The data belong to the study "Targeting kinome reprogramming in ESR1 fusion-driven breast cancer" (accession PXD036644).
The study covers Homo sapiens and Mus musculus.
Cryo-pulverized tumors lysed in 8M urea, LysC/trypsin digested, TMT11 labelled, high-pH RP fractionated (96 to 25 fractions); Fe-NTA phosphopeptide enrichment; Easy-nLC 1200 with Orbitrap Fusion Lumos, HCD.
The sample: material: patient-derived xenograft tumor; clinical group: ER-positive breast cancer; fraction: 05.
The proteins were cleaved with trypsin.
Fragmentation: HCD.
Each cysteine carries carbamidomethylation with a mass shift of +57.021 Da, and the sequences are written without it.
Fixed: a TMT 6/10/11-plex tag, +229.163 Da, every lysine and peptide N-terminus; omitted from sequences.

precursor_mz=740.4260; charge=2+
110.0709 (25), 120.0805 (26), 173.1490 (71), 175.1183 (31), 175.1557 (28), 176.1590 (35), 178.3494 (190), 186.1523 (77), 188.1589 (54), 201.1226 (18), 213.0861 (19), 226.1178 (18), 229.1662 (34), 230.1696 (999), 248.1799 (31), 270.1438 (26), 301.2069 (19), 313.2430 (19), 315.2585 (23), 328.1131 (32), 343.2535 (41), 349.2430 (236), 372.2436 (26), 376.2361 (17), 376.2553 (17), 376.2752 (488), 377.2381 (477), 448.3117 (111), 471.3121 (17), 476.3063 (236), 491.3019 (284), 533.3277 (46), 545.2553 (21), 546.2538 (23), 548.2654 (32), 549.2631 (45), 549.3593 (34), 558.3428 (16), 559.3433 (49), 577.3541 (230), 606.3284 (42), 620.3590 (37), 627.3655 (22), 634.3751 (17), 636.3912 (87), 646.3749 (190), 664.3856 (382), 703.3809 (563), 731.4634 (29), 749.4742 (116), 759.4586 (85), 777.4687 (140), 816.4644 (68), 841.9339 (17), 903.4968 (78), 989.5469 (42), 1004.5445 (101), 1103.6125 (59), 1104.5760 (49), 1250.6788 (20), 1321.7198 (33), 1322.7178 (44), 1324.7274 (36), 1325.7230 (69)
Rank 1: FVTSLPDDK
Reliability: near certain
PTMs: only the fixed ones
Mass error: -0.8 ppm
Matched intensity: 80%
Bond coverage: 8 of 8
Termini: one end was not made by the enzyme
Peak identities:
ion	m/z
immonium F	120.08
internal VT	201.12
internal PD	213.09
tag ion	230.17
internal PDD	328.11
a1+	349.24
y1+	376.28
b1+	377.24
a2+	448.31
b2+	476.31
y2+	491.30
a3+	549.36
b3-H2O+	559.34
b3+	577.35
y3+	606.33
a4+	636.39
b4-H2O+	646.37
b4+	664.39
y4+	703.38
a5+	749.47
b5-H2O+	759.46
b5+	777.47
y5+	816.46
y6+	903.50
b7+	989.55
y7+	1004.54
y8+	1103.61
b8+	1104.58